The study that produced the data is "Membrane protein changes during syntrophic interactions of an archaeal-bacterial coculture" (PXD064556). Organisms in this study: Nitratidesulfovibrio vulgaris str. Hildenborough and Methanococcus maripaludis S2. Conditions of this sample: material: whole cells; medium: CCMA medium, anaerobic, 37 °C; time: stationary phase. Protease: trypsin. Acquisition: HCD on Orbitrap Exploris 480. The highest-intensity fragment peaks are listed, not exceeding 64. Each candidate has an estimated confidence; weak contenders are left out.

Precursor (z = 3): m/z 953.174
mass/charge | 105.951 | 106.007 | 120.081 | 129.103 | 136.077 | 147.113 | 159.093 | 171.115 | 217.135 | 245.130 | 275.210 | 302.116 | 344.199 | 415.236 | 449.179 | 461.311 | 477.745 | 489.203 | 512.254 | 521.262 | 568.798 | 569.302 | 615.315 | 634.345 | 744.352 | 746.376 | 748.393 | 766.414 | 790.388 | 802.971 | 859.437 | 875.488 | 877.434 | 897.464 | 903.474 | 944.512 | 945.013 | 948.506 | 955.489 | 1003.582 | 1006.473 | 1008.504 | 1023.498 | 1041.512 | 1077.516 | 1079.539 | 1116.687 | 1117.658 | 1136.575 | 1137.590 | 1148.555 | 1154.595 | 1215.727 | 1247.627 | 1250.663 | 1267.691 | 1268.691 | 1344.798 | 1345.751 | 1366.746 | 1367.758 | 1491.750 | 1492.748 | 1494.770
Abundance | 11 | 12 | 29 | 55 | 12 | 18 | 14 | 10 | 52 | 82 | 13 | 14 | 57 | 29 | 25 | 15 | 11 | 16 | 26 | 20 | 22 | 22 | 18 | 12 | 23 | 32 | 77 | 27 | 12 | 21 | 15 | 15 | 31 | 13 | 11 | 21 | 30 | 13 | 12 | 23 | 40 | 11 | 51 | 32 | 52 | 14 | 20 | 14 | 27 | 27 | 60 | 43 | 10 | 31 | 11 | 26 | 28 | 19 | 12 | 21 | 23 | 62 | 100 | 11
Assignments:
147.11  y1+ +K
748.39  y6+
877.43  y7+ +E
1006.47  y8+ +E
1077.52  y9+ +A
1148.56  y10+ +A
1247.63  y11+ +V
1491.75  y13+ +PF
746.38  y13++
766.41  b8+
897.46  b9+ +M
1041.51  b11+ +GS
1154.60  b12+ +L
1267.69  b13+ +L
1366.75  b14+ +V
129.10  y1-H2O+
859.44  y7-H2O+
615.32  y11-H2O++
1137.59  y21-NH3++
1023.50  b11-H2O+
1136.58  b12-H2O+
1250.66  b13-NH3+
171.12  int(VA)
217.14  int(PF-CO)
245.13  int(PF)
344.20  int(VPF)
415.24  int(PFVA)
489.20  int(EPFD)
120.08  imm. F
1268.69  b13+ 13C
1367.76  b14+ 13C
1492.75  y13+ 13C
Matches:
1. APILDGAQMGSLLVPFVAAEEPFDEIK: highly likely, 90%
Chemical formula: C131H205N29O40S
Intensity explained: 70%
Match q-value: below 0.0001
Precursor neutral mass: 2856.500 Da
Likely also present: WDFIEVLKDALDSVKK, 2+, precursor 953.53. Ions: y2+ 275.21, b2+ 302.12, y4+ 461.31, b6+ 790.39, y8+ 875.49, y9+ 1003.58